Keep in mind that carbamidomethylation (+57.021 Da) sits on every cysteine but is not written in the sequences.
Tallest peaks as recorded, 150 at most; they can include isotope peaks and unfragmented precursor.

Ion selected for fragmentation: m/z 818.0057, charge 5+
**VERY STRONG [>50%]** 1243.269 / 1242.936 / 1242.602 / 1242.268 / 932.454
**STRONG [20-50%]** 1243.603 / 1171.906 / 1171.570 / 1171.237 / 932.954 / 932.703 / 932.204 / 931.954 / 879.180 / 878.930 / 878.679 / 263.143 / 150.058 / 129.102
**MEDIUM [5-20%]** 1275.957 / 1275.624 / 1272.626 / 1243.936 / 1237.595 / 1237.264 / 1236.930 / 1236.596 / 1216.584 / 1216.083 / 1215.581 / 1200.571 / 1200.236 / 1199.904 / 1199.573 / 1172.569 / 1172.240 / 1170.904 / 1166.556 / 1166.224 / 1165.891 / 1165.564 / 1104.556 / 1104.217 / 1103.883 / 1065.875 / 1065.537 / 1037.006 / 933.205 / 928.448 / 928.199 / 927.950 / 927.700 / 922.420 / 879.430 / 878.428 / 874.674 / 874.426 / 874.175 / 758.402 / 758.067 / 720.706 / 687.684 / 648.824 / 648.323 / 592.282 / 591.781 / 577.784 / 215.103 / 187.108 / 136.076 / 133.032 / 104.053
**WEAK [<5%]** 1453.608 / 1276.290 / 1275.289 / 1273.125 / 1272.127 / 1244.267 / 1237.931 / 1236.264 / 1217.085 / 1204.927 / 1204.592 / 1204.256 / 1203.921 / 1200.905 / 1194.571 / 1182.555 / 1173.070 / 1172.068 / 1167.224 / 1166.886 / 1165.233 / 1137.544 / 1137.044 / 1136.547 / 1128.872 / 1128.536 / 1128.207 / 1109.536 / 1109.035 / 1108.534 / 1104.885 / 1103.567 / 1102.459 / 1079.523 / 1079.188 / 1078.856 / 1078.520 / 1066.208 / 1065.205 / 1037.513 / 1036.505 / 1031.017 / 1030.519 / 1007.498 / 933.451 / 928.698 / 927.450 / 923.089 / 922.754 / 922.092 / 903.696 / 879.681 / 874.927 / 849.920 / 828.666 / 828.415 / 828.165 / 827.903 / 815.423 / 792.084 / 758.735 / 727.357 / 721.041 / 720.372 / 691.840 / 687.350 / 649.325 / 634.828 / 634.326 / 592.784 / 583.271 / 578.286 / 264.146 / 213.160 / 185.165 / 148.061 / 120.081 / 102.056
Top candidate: KTFDREGQGYISAAELRHVLTSYGERLDDSDVDVIM
ID confidence: 99%
Mods: none
Formula: C176H277N49O61S
Monoisotopic mass: 4084.9800 Da
Mass error: +3.0 ppm
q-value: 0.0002
Measured neutral mass: 4084.992 Da
Order taken from the database: K1-E6, G7-Y10, A14-H18, T21-D28, D29-D31
What each peak is: 102.06: imm E, 104.05: imm M, 120.08: imm F, 136.08: imm Y, 150.06: y1, 263.14: y2, 264.15: y2 M+1, 583.27: b10-NH3(2+), 591.78: b10(2+), 592.28: b10(2+) M+1, 592.78: b10(2+) M+2, 648.32: b11(2+), 648.82: b11(2+) M+1, 649.33: b11(2+) M+2, 687.35: b18(3+), 687.68: b18(3+) M+1, 691.84: b12(2+), 720.37: b19(3+), 720.71: b19(3+) M+1, 721.04: b19(3+) M+2, 727.36: b13(2+), 758.07: b20(3+), 758.40: b20(3+) M+1, 758.74: b20(3+) M+2, 878.43: y23(3+), 1030.52: b18(2+), 1031.02: b18(2+) M+1, 1065.21: b28(3+), 1065.54: b28(3+) M+1, 1065.88: b28(3+) M+2, 1066.21: b28(3+) M+3, 1103.88: y30(3+), 1104.22: y30(3+) M+1, 1104.56: y30(3+) M+2, 1104.89: y30(3+) M+3, 1170.90: b31(3+), 1171.24: b31(3+) M+1, 1171.57: b31(3+) M+2, 1171.91: b31(3+) M+3, 1182.56: b10, 1203.92: b32(3+), 1204.26: b32(3+) M+1, 1204.59: b32(3+) M+2, 1204.93: b32(3+) M+3, 1242.27: b33(3+), 1242.60: b33(3+) M+1, 1242.94: b33(3+) M+2, 1243.27: b33(3+) M+3, 1275.29: b34(3+), 1275.62: b34(3+) M+1, 1275.96: b34(3+) M+2, 1276.29: b34(3+) M+3

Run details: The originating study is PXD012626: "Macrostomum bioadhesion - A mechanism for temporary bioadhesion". The biological source of the sample is Macrostomum lignano. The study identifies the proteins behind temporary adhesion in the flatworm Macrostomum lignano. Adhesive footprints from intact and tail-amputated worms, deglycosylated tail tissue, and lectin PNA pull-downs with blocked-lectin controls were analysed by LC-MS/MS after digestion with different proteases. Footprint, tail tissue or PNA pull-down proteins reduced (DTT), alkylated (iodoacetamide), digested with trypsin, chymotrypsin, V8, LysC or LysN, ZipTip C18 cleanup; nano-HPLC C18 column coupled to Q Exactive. Sample conditions: strain: DV1; material: tail tissue; extract: deglycosylated. Digestion enzyme: Lys-N. Instrument = Q Exactive; fragmentation = HCD.